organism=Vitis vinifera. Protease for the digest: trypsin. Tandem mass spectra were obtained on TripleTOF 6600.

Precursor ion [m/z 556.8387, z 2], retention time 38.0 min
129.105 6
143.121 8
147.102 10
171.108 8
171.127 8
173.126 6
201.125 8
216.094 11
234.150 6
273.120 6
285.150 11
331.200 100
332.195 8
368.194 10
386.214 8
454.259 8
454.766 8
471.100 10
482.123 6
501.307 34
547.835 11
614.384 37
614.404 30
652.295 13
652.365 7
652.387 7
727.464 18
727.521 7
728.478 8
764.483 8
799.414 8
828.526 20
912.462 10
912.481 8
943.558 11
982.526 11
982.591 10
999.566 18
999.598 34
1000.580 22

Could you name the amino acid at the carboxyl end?
K (lysine).

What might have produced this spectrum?
IGNTLLGIPSK (confidence 99%)

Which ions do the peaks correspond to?
129.11 is y1-H2O | 143.12 is a2 | 171.11 is b2 | 234.15 is y2 | 273.12 is internal GNT | 285.15 is b3 | 331.20 is y3 | 368.19 is b4-H2O | 386.21 is b4 | 501.31 is y5 | 547.84 is precursor-H2O^2+ | 614.38 is y6 | 652.37 is b7-NH3 | 727.46 is y7 | 728.48 is y7 M+1 | 764.48 is b8-H2O | 828.53 is y8 | 982.53 is y10-NH3 | 999.60 is y10